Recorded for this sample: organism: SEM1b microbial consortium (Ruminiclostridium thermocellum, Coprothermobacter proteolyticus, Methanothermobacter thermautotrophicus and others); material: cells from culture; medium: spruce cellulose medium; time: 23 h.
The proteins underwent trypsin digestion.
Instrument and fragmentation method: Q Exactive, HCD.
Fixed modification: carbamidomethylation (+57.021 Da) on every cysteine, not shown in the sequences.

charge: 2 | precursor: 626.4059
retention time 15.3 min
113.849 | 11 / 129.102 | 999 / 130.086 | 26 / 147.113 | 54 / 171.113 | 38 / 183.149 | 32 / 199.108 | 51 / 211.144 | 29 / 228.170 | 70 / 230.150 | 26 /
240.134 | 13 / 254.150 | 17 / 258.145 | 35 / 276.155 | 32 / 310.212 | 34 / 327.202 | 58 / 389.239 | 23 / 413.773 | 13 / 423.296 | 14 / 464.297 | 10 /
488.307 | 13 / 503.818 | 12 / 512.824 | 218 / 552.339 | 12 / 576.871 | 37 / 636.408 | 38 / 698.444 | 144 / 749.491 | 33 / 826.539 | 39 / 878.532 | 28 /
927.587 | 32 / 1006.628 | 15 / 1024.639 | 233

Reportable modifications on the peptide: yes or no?
The answer is no.

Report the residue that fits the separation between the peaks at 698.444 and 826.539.
Subtraction gives 128.095, which matches the residue mass of lysine (K) (128.095).

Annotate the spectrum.
147.113,y1+ +K
276.155,y2+ +E
389.239,y3+ +I
488.307,y4+ +V
698.444,y6+ +PL
826.539,y7+ +K
413.773,y7++
927.587,y8+ +T
464.297,y8++
1024.639,y9+ +P
512.824,y9++
576.871,y10++ +K
228.170,b2+ +VK
129.102,y1-H2O+
130.086,y1-NH3+
258.145,y2-H2O+
1006.628,y9-H2O+
503.818,y9-H2O++
211.144,b2-NH3+
171.113,int(PT-CO)
199.108,int(PT)
230.150,int(TK)
310.212,int(PLV)
327.202,int(KPT)
423.296,int(PLVI)
552.339,int(PLVIE)
636.408,int(PTKPLV)

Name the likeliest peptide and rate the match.
VKPTKPLVIEK - 99%

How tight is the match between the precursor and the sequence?
Calculated m/z: 626.4054; error: +0.8 ppm.

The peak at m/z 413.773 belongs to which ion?
m/z 413.773 is y7++: the last 7 residues (KPLVIEK), charge 2+.

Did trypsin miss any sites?
No, none.

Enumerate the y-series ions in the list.
y1, y2, y3, y4, y6, y7, y8, y9 and y10.